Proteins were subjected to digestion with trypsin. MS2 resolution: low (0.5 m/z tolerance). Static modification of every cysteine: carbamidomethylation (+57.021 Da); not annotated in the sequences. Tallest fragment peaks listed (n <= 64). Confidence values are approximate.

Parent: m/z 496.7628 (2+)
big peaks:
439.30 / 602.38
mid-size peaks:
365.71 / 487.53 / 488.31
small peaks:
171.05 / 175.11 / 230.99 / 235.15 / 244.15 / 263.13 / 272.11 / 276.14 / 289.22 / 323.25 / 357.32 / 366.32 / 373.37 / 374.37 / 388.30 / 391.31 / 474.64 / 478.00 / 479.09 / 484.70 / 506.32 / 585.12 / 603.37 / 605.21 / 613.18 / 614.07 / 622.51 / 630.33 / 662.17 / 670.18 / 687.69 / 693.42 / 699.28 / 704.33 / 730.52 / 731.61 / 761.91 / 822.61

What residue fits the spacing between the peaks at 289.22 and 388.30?
The gap comes to 99.08. The residue that fits is valine (V), residue mass 99.07.

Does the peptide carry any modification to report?
No, nothing to report.

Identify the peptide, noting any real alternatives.
DFKDVVNR
ID confidence: 0.99
Not ruled out: none

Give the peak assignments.
235.15 (a(2)), 263.13 (b(2)), 289.22 (y(2)), 365.71 (y(6) 2+), 373.37 (b(3)-H2O), 388.30 (y(3)), 391.31 (b(3)), 439.30 (y(7) 2+), 506.32 (b(4)), 602.38 (y(5)), 603.37 (y(5) iso1), 605.21 (b(5)), 704.33 (b(6)), 730.52 (y(6)), 731.61 (y(6) iso1)